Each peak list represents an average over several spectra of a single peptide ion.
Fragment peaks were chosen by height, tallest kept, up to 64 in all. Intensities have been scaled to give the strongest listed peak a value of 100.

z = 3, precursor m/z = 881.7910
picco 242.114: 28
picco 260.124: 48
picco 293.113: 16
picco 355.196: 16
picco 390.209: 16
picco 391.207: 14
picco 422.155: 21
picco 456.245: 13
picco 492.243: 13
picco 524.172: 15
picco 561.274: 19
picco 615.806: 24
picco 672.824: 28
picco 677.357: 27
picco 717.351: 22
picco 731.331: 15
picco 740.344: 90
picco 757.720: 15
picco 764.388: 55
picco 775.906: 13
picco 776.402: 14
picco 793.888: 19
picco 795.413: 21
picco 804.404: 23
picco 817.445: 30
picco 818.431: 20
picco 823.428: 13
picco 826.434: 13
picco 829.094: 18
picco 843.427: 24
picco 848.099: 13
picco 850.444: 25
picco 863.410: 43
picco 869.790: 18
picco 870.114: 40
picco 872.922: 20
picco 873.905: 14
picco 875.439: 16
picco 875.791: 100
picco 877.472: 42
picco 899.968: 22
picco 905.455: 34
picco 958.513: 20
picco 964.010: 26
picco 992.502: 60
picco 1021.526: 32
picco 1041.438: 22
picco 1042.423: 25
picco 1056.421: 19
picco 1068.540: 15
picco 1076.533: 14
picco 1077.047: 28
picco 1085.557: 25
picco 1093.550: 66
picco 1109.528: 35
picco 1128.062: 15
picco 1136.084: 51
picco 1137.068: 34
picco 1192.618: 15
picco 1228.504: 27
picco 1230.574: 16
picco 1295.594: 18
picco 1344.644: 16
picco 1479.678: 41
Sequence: TGTLTQDKIVLENHTDISGKTSER (99%)
Modified residues: none
Molecular formula: C110H187N33O42
Calculated mass: 2642.3511 Da
Source protein: Magnesium-transporting ATPase, P-type 1 (mgtA, P0ABB8)
Position in protein: 375-398
Species: Escherichia coli
Residues the ladder does not order: L11-E12, G19-K20, T21-R24
Identified fragments: 492.243 (y4), 677.357 (y6), 764.388 (y7), 877.472 (y8), 992.502 (y9), 1093.550 (y10), 615.806 (y11(2+)), 1344.644 (y12), 672.824 (y12(2+)), 793.888 (y14(2+)), 843.427 (y15(2+)), 899.968 (y16(2+)), 964.010 (y17(2+)), 1021.526 (y18(2+)), 1085.557 (y19(2+)), 1136.084 (y20(2+)), 1192.618 (y21(2+)), 795.413 (y21(3+)), 829.094 (y22(3+)), 848.099 (y23(3+)), 260.124 (b3), 717.351 (b7), 958.513 (b9), 775.906 (b14(2+)), 826.434 (b15(2+)), 1077.047 (y19-NH3(2+)), 242.114 (b3-H2O), 355.196 (b4-H2O), 456.245 (b5-H2O), 875.439 (b16-NH3(2+)), 875.791 (p-H2O(3+)), 776.402 (b14(2+) iso1)

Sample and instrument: Organism(s): Escherichia coli. Fragmented using HCD.